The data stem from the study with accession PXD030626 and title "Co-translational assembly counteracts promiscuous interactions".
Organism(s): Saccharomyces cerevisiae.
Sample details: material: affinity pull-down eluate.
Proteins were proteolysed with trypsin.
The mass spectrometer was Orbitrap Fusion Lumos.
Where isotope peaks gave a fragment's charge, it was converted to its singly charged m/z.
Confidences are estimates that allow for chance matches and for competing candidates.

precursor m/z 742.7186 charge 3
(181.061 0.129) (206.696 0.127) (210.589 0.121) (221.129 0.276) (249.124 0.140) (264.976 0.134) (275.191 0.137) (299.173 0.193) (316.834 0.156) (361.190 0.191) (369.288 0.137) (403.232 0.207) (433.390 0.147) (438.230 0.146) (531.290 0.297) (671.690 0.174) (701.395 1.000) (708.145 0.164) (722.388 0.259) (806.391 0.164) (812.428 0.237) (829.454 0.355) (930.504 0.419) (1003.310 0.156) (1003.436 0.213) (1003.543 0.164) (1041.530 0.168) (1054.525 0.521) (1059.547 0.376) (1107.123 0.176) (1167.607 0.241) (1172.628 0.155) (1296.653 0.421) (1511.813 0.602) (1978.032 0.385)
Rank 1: FTDLTHPELIETQGLQIDR
How sure: 99%
Molecular formula: C98H156N26O33 | Monoisotopic mass: 2225.1328 Da | Bonds covered: 9 of 18 | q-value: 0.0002 | Taxon: Saccharomyces cerevisiae | Neutral mass: 2225.134 Da | Residues whose order the peaks leave open: F1-T2, D3-H6, P7-L9, G14-L15, I17-R19
Assignments: 221.129 a2; 249.124 b2; 299.173 QGL internal; 403.232 y3; 531.290 y4; 701.395 y6; 812.428 y7-NH3; 829.454 y7; 930.504 y8; 1041.530 y9-H2O; 1054.525 b9; 1059.547 y9; 1167.607 b10; 1172.628 y10; 1296.653 b11; 1511.813 y13; 1978.032 y17